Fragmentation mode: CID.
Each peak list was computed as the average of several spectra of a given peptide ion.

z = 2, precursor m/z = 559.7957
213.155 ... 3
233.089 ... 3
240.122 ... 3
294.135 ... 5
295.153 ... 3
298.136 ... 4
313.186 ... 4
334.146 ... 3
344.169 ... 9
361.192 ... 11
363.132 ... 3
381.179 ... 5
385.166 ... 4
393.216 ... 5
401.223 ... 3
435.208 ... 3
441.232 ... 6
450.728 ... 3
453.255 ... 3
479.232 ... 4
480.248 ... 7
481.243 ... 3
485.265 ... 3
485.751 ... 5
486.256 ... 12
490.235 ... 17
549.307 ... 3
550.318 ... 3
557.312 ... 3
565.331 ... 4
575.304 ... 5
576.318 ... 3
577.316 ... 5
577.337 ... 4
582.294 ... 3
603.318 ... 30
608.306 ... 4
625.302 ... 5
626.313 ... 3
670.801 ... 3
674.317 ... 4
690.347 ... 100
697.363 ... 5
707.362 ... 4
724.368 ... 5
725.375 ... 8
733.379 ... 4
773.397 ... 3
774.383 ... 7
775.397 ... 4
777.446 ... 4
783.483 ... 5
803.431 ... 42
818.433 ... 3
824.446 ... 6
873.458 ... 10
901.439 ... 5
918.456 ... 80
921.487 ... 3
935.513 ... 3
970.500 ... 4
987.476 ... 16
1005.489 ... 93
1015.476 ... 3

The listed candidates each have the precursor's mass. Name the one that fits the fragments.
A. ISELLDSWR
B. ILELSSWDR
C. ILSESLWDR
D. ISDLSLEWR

Answer: D (ISDLSLEWR).

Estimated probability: 99%
Ions assigned: 361.192 (y2); 490.235 (y3); 603.318 (y4); 690.347 (y5); 803.431 (y6); 918.456 (y7); 1005.489 (y8); 344.169 (y2-NH3); 393.216 (y6-H2O^2); 450.728 (y7-H2O^2); 987.476 (y8-H2O); 298.136 (b3-H2O)